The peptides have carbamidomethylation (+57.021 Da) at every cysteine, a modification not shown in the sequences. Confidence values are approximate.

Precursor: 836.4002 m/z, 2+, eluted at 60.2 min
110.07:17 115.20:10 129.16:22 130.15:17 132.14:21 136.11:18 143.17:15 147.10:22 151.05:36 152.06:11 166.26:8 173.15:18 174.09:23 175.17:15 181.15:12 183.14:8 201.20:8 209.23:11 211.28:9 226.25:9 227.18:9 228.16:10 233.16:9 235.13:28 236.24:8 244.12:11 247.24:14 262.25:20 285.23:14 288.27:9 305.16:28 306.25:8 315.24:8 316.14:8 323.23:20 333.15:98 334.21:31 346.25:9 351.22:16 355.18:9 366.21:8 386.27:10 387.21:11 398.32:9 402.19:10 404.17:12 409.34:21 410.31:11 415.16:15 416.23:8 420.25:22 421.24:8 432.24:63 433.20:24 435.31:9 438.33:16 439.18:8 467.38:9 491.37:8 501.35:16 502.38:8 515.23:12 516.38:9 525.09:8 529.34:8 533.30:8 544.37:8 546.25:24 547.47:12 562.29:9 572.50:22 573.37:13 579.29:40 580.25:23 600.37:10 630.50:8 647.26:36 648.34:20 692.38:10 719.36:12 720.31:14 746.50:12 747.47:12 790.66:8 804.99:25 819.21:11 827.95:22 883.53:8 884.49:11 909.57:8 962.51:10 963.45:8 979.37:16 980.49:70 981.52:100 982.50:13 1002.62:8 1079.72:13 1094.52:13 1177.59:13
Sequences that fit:
#1 NW[+31.9898]VM[+15.9949]IPHVTHFDK, probability 0.90
Modifications: dioxidation on W2 and oxidation on M4 | Calculated monoisotopic mass: 1670.7875 Da | Error: -1.0 ppm | Intensity explained: 37% | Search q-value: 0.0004 | Measured neutral mass: 1670.786 Da
Peak assignments: 110.07 imm(H); 129.16 y1-H2O; 147.10 y1; 244.12 y2-H2O; 262.25 y2; 305.16 a2; 315.24 b2-H2O; 316.14 b2-NH3; 333.15 b2; 404.17 a3; 409.34 y3; 415.16 b3-NH3; 432.24 b3; 433.20 b3 isotope; 529.34 y4-NH3; 546.25 y4; 562.29 b4-NH3; 579.29 b4; 647.26 y5; 648.34 y5 isotope; 692.38 b5; 746.50 y6; 883.53 y7; 962.51 y8-H2O; 980.49 y8

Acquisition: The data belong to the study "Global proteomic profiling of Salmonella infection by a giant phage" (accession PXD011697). The sample was prepared from Salmonella phage SPN3US. The proteins were cleaved with trypsin. Data were collected on Orbitrap Fusion Lumos. Fragments were measured at unit resolution, so match them within 0.5 m/z.